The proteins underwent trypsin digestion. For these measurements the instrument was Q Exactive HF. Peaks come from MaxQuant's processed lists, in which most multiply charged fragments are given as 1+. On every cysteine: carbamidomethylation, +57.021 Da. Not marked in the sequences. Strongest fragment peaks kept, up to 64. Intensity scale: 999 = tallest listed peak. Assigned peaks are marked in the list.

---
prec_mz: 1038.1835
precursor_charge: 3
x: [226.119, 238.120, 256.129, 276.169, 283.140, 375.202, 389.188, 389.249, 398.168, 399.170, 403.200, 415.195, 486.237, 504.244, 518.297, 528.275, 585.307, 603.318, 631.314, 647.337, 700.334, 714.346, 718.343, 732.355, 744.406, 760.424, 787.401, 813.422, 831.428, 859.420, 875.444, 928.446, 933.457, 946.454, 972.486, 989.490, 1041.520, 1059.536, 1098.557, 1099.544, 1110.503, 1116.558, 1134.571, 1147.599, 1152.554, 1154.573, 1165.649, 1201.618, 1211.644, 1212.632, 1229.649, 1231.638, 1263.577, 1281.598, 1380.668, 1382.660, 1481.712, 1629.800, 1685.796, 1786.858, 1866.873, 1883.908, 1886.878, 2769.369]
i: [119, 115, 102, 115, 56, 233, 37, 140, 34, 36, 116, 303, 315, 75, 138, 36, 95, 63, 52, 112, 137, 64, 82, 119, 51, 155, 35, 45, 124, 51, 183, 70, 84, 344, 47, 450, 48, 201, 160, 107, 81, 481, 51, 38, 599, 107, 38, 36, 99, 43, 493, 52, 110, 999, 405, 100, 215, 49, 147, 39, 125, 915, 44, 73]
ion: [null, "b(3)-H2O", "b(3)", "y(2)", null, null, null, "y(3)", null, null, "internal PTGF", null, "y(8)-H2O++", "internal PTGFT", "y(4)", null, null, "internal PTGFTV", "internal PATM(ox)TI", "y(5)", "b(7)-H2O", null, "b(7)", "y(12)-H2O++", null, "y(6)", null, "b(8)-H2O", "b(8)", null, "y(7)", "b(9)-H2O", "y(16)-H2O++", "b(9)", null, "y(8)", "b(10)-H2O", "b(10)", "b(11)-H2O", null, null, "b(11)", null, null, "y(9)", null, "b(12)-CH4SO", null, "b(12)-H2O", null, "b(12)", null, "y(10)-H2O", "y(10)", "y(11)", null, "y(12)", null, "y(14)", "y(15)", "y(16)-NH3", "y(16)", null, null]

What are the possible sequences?
SPATM(ox)TILDIGIPTGFTVEYNDLEELTR - 99%

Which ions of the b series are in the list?
b3, b7, b8, b9, b10, b11 and b12.

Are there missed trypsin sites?
The peptide contains none.